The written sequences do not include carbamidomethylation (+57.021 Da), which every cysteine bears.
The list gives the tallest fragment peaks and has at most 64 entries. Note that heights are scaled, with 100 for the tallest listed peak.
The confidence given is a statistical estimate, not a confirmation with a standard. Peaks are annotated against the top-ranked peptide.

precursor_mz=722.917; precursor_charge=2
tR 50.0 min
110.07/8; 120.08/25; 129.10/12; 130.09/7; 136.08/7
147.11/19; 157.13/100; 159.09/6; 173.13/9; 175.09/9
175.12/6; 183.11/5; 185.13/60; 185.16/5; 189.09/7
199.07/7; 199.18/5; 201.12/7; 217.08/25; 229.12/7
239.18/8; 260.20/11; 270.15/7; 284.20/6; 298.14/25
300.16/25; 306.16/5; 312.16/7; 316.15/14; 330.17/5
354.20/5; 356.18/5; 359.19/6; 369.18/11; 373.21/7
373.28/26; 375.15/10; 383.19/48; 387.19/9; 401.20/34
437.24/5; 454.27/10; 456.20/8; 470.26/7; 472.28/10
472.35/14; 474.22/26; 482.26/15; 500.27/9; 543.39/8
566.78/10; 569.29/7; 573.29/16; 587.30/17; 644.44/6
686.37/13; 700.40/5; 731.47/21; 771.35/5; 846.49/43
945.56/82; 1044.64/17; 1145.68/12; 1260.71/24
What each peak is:
147.11 → y1+
260.20 → y2+
373.28 → y3+
472.35 → y4+
543.39 → y5+
644.44 → y6+
731.47 → y7+
846.49 → y8+
945.56 → y9+
1044.64 → y10+
1145.68 → y11+
1260.71 → y12+
185.13 → b2+
300.16 → b3+
401.20 → b4+
500.27 → b5+
129.10 → y1-H2O+
130.09 → y1-NH3+
383.19 → b4-H2O+
482.26 → b5-H2O+
157.13 → a2+
373.21 → a4+
472.28 → a5+
173.13 → TV-CO internal
183.11 → TV-H2O internal
189.09 → ST internal
199.07 → DT-H2O internal
201.12 → TV internal
217.08 → DT internal
229.12 → ID internal
284.20 → AVL internal
298.14 → DTV-H2O internal
312.16 → IDT-H2O internal
316.15 → DTV internal
330.17 → IDT internal
359.19 → STAV internal
375.15 → DSTA internal
ID: AIDTVVDSTAVLIK
Probability correct: 0.99
Other candidates: none in contention
Mods: none | Molecular formula: C64H113N15O22 | Intensity explained: 75% | Cleavages seen: 12 of 13 | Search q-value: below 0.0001 | Protein's organism: Gibberella zeae | Neutral mass: 1443.819 Da | Order not fixed by the main ion series: A1-I2

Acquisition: Biological source: Fusarium graminearum. Conditions of this sample: extract: stress granule-enriched fraction. Cleaved with trypsin. Source instrument: Q Exactive.